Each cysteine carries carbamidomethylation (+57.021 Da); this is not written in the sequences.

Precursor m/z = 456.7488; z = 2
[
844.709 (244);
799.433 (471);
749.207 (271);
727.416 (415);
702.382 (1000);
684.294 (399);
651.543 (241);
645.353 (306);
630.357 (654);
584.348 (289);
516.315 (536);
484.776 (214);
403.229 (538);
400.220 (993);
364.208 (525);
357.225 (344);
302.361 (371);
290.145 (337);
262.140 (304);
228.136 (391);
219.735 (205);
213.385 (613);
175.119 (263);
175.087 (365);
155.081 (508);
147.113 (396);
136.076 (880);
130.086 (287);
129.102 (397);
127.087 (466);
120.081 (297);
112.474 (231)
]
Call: AGGPNILS(fo)R
Reliability: 90%
Modified residues: formylation on S8
Formula: C38H65N13O13
Theoretical neutral mass: 911.4825 Da
Intensity explained: 24%
Cleavages seen: 6 of 8
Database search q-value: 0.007
From protein: Delta-1-pyrroline-5-carboxylate dehydrogenase, mitochondrial (PUT2, P07275)
Residues: 543-551
Species: Saccharomyces cerevisiae
Ion assignments: y1 (175.119), y2 (290.145), y6(2+) (364.208), y3 (403.229), y4 (516.315), y5 (630.357), y6 (727.416)

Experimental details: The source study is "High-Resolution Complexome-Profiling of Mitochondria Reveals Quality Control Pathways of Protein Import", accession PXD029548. Sample source (organism): Saccharomyces cerevisiae. Mitochondria (1 mg) isolated by differential centrifugation, solubilised in 1% digitonin, separated by blue native gradient PAGE, cryo-sliced (300 µm); slices digested and analysed by LC-MS/MS on an Orbitrap Exploris 480. Recorded for this sample: material: isolated mitochondria; extract: digitonin-solubilised protein complexes, blue native gel slice; fraction: gel slice 113. The digesting enzyme was trypsin. Source instrument: Orbitrap Exploris 480.